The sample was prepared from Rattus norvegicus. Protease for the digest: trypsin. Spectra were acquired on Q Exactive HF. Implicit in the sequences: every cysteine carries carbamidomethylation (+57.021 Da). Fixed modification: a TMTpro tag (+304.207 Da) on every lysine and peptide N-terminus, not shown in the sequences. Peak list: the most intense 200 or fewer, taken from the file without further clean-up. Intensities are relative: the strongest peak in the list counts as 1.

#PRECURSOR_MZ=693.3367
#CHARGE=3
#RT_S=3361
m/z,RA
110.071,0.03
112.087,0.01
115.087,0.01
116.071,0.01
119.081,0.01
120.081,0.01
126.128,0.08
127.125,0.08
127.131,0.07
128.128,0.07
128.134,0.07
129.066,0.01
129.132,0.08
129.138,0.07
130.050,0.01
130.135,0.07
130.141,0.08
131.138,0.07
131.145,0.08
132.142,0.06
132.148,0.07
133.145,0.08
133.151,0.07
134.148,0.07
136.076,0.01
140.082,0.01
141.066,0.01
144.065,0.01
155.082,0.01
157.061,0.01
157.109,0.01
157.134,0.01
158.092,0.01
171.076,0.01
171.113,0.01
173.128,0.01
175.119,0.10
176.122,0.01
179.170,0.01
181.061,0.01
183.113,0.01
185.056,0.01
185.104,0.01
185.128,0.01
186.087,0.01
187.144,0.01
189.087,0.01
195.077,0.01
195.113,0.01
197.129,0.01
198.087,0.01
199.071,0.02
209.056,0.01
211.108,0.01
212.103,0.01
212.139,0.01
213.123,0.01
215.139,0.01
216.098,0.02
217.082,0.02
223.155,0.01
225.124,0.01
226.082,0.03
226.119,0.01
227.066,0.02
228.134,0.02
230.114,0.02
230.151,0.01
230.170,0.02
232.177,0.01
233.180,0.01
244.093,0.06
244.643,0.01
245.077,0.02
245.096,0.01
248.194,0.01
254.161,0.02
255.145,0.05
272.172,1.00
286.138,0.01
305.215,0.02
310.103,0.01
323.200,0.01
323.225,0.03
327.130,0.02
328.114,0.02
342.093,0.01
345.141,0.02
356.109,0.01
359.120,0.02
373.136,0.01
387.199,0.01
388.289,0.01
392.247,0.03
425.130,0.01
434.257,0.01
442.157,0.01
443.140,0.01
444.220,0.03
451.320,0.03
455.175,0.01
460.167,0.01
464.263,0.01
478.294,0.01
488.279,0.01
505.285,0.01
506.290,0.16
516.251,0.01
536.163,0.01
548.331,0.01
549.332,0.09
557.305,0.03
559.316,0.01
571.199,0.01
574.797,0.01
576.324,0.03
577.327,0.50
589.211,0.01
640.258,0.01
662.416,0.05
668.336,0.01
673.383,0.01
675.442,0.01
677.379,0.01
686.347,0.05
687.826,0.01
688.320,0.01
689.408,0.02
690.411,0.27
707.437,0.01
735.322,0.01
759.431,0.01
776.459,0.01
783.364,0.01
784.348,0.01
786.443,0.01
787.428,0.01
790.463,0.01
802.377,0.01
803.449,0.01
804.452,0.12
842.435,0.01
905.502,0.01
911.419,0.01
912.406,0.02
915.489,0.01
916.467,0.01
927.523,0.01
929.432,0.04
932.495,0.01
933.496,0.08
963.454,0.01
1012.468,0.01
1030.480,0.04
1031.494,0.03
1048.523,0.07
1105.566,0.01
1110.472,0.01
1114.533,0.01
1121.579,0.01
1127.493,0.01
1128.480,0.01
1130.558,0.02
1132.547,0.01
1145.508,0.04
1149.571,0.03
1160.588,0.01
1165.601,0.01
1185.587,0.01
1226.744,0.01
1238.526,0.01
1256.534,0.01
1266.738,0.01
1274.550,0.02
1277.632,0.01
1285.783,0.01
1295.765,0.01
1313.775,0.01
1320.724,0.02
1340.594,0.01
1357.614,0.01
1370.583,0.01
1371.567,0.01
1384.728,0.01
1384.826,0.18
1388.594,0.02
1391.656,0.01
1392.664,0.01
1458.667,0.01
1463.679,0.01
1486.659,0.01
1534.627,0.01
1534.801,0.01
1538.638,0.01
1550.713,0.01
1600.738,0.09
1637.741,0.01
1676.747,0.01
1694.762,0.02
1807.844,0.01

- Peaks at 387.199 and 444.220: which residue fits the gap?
  The peaks are 57.021 apart, matching glycine (G) with residue mass 57.021.

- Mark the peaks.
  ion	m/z
y1	175.119
y2	272.172
y3	387.199
y4	444.220
y5	557.305
y6	686.347
y8	929.432
y9	1030.480
y10	1145.508
y11	1274.550
y12	1388.594
b1	392.247
b2	506.290
b3	577.327
b4	690.411
b5	804.452
b6	933.496
b7	1048.523
b8	1149.571
b9	1277.632
y1-H2O	157.109
y1-NH3	158.092
y2-H2O	254.161
y2-NH3	255.145
y6-H2O	668.336
y7-H2O	783.364
y7-NH3	784.348
y8-H2O	911.419
y8-NH3	912.406
y9-H2O	1012.468
y10-H2O	1127.493
y10-NH3	1128.480
y11-H2O	1256.534
y12-H2O	1370.583
y12-NH3	1371.567
b2-H2O	488.279
b3-H2O	559.316
b4-NH3	673.383
b5-H2O	786.443
b5-NH3	787.428
b6-H2O	915.489
b6-NH3	916.467
b8-NH3	1132.547
a2	478.294
a3	549.332
a4	662.416
a5	776.459
a6	905.502
a8	1121.579
int(AL-CO)	157.134
int(LG)	171.113
int(AL)	185.128
int(NA)	186.087
int(DT-CO)	189.087
int(DT-H2O)	199.071
int(TQ-H2O)	212.103
int(NE-CO)	216.098
int(DT)	217.082
int(NE-H2O)	226.082
int(ED-H2O)	227.066
int(LN)	228.134
int(TQ)	230.114
int(NE)	244.093
int(ED)	245.077
int(LGD)	286.138
int(DTQ-H2O)	327.130
int(DTQ)	345.141
int(NED)	359.120
int(QDE)	373.136
int(NEDT)	460.167
imm R-NH3	112.087
cleaved tag	305.215
reporter ion	126.128
reporter ion	127.125
reporter ion	127.131
reporter ion	128.128
reporter ion	128.134
reporter ion	129.132
reporter ion	129.138
reporter ion	130.135
reporter ion	130.141
reporter ion	131.138
reporter ion	131.145
reporter ion	132.142
reporter ion	132.148
reporter ion	133.145
reporter ion	133.151
reporter ion	134.148
y1 iso1	176.122
int(NE) iso1	245.096

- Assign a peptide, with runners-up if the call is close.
  * SNALNEDTQDELGDPR: very strong, 99%